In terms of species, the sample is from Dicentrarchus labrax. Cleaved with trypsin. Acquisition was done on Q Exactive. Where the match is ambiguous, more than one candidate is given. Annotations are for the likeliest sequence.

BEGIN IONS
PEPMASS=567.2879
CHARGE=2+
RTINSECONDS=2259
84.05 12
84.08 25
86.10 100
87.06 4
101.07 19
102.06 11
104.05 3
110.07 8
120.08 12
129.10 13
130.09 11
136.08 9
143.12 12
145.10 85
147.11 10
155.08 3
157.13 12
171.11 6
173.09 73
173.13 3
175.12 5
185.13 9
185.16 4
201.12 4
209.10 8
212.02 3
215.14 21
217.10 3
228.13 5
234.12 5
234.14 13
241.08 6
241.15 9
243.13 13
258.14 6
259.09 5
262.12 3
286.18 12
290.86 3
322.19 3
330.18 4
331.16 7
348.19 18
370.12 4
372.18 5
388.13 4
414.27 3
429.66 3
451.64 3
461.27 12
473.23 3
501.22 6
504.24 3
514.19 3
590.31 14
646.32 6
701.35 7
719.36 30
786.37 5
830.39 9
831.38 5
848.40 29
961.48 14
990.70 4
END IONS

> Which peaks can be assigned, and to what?
147.11 y1 | 234.14 y2 | 348.19 y3 | 461.27 y4 | 590.31 y5 | 719.36 y6 | 848.40 y7 | 961.48 y8 | 173.09 b2 | 286.18 b3 | 129.10 y1-H2O | 130.09 y1-NH3 | 330.18 y3-H2O | 331.16 y3-NH3 | 701.35 y6-H2O | 830.39 y7-H2O | 155.08 b2-H2O | 145.10 a2 | 157.13 AL-CO internal | 185.13 AL internal | 215.14 LE-CO internal | 228.13 IN internal | 241.08 EE-H2O internal | 243.13 LE internal | 259.09 EE internal | 370.12 EEE-H2O internal | 372.18 LEE internal | 388.13 EEE internal | 501.22 LEEE internal | 84.05 imm. E-H2O | 84.08 imm. K-NH3 | 86.10 imm. L/I | 87.06 imm. N | 102.06 imm. E

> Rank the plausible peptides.
TALEEEINSK
Match confidence: 99%
Lower-ranked matches: none